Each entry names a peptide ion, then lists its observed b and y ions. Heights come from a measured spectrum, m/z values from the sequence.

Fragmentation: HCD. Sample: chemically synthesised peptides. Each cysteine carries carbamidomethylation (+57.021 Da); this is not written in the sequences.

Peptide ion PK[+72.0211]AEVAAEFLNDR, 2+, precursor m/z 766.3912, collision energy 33
Mz 175.119 Int 100 <y1+>
Mz 290.146 Int 3 <y2+>
Mz 298.176 Int 66 <b2+>
Mz 369.213 Int 35 <b3+>
Mz 404.189 Int 6 <y3+>
Mz 498.256 Int 31 <b4+>
Mz 508.258 Int 11 <b9++>
Mz 517.273 Int 4 <y4+>
Mz 517.767 Int 7 <y9++>
Mz 597.324 Int 9 <b5+>
Mz 664.341 Int 13 <y5+>
Mz 668.361 Int 7 <b6+>
Mz 793.384 Int 8 <y6+>
Mz 864.421 Int 19 <y7+>
Mz 935.458 Int 43 <y8+>
Mz 1034.526 Int 19 <y9+>
Mz 1163.569 Int 13 <y10+>
Mz 1234.606 Int 32 <y11+>

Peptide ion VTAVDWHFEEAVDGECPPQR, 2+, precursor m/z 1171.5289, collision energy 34
Mz 175.119 Int 18 <y1+>
Mz 201.123 Int 7 <b2+>
Mz 272.160 Int 10 <b3+>
Mz 400.230 Int 6 <y3+>
Mz 486.256 Int 14 <b5+>
Mz 497.283 Int 52 <y4+>
Mz 657.314 Int 26 <y5+>
Mz 809.394 Int 18 <b7+>
Mz 835.865 Int 15 <y14++>
Mz 843.376 Int 100 <b15++>
Mz 843.378 Int 100 <y7+>
Mz 928.905 Int 10 <y15++>
Mz 956.462 Int 8 <b8+>
Mz 958.405 Int 31 <y8+>
Mz 986.418 Int 9 <y16++>
Mz 1057.473 Int 25 <y9+>
Mz 1085.505 Int 9 <b9+>
Mz 1128.510 Int 40 <y10+>
Mz 1214.548 Int 12 <b10+>
Mz 1257.553 Int 34 <y11+>
Mz 1285.585 Int 6 <b11+>
Mz 1384.653 Int 7 <b12+>
Mz 1386.595 Int 66 <y12+>
Mz 1533.664 Int 98 <y13+>
Mz 1670.723 Int 35 <y14+>
Mz 1856.802 Int 8 <y15+>
Mz 1971.829 Int 9 <y16+>

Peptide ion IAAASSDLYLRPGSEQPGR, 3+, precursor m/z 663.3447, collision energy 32
Mz 165.100 Int 2 <y3++>
Mz 175.119 Int 32 <y1+>
Mz 185.128 Int 61 <b2+>
Mz 232.140 Int 5 <y2+>
Mz 256.166 Int 28 <b3+>
Mz 327.203 Int 7 <b4+>
Mz 457.252 Int 5 <y4+>
Mz 492.254 Int 1 <y9++>
Mz 548.797 Int 2 <y10++>
Mz 581.317 Int 5 <b11++>
Mz 630.328 Int 11 <y11++>
Mz 686.870 Int 15 <y12++>
Mz 730.348 Int 2 <y7+>
Mz 744.384 Int 6 <y13++>
Mz 787.900 Int 26 <y14++>
Mz 830.420 Int 1 <b16++>
Mz 831.416 Int 38 <y15++>
Mz 866.934 Int 32 <y16++>
Mz 902.453 Int 100 <y17++>
Mz 937.971 Int 45 <y18++>
Mz 1402.733 Int 2 <b14+>

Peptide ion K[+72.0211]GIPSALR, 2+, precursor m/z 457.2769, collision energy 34
Mz 175.119 Int 16 <y1+>
Mz 258.145 Int 36 <b2+>
Mz 272.166 Int 6 <y5++>
Mz 288.203 Int 2 <y2+>
Mz 359.240 Int 2 <y3+>
Mz 371.229 Int 30 <b3+>
Mz 446.272 Int 8 <y4+>
Mz 543.325 Int 100 <y5+>
Mz 656.409 Int 10 <y6+>
Mz 713.430 Int 25 <y7+>

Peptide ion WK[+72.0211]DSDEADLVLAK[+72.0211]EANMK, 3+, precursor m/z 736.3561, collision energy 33
Mz 147.113 Int 17 <y1+>
Mz 278.153 Int 12 <y2+>
Mz 387.203 Int 16 <b2+>
Mz 392.196 Int 28 <y3+>
Mz 417.169 Int 4 <b6++>
Mz 432.218 Int 8 <y7++>
Mz 452.688 Int 9 <b7++>
Mz 463.233 Int 24 <y4+>
Mz 488.760 Int 8 <y8++>
Mz 502.230 Int 9 <b3+>
Mz 510.201 Int 11 <b8++>
Mz 566.743 Int 14 <b9++>
Mz 589.262 Int 5 <b4+>
Mz 592.276 Int 38 <y5+>
Mz 704.289 Int 12 <b5+>
Mz 792.392 Int 60 <y6+>
Mz 833.331 Int 31 <b6+>
Mz 863.429 Int 74 <y7+>
Mz 904.368 Int 11 <b7+>
Mz 976.513 Int 91 <y8+>
Mz 1019.395 Int 100 <b8+>
Mz 1075.582 Int 19 <y9+>
Mz 1132.479 Int 19 <b9+>
Mz 1231.548 Int 5 <b10+>

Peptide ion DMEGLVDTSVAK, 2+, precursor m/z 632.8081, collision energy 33
Mz 147.113 Int 100 <y1+>
Mz 218.150 Int 15 <y2+>
Mz 247.075 Int 42 <b2+>
Mz 317.218 Int 8 <y3+>
Mz 404.250 Int 5 <y4+>
Mz 433.139 Int 9 <b4+>
Mz 505.298 Int 23 <y5+>
Mz 620.325 Int 35 <y6+>
Mz 719.393 Int 46 <y7+>
Mz 832.477 Int 13 <y8+>
Mz 889.499 Int 47 <y9+>
Mz 1018.542 Int 20 <y10+>
Mz 1118.503 Int 41 <b11+>

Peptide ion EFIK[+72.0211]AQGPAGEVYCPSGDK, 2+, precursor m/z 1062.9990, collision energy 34
Mz 277.118 Int 53 <b2+>
Mz 406.193 Int 11 <y4+>
Mz 503.246 Int 100 <y5+>
Mz 661.356 Int 9 <b5+>
Mz 1336.584 Int 51 <y13+>

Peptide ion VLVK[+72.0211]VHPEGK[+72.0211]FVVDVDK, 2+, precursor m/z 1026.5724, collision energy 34
Mz 147.113 Int 100 <y1+>
Mz 213.160 Int 67 <b2+>
Mz 262.140 Int 98 <y2+>
Mz 312.228 Int 28 <b3+>
Mz 361.208 Int 93 <y3+>
Mz 512.344 Int 51 <b4+>
Mz 575.304 Int 30 <y5+>

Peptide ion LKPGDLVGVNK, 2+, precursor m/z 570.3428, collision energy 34
Mz 147.113 Int 11 <y1+>
Mz 242.186 Int 13 <b2+>
Mz 261.156 Int 7 <y2+>
Mz 360.224 Int 1 <y3+>
Mz 417.246 Int 23 <y4+>
Mz 449.753 Int 27 <y9++>
Mz 511.287 Int 2 <b5+>
Mz 513.801 Int 6 <y10++>
Mz 516.314 Int 7 <y5+>
Mz 629.398 Int 8 <y6+>
Mz 744.425 Int 4 <y7+>
Mz 801.446 Int 12 <y8+>
Mz 898.499 Int 100 <y9+>

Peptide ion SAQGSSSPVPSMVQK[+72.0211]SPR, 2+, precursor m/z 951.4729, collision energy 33
Mz 159.076 Int 4 <b2+>
Mz 175.119 Int 3 <y1+>
Mz 272.172 Int 6 <y2+>
Mz 287.135 Int 4 <b3+>
Mz 344.156 Int 6 <b4+>
Mz 359.204 Int 9 <y3+>
Mz 431.188 Int 3 <b5+>
Mz 551.290 Int 6 <y9++>
Mz 559.320 Int 5 <y4+>
Mz 605.253 Int 2 <b7+>
Mz 687.378 Int 11 <y5+>
Mz 786.447 Int 5 <y6+>
Mz 801.374 Int 1 <b9+>
Mz 1004.519 Int 5 <y8+>
Mz 1101.572 Int 100 <y9+>
Mz 1200.641 Int 5 <y10+>
Mz 1297.693 Int 79 <y11+>
Mz 1384.725 Int 17 <y12+>
Mz 1471.757 Int 13 <y13+>
Mz 1558.789 Int 5 <y14+>
Mz 1615.811 Int 10 <y15+>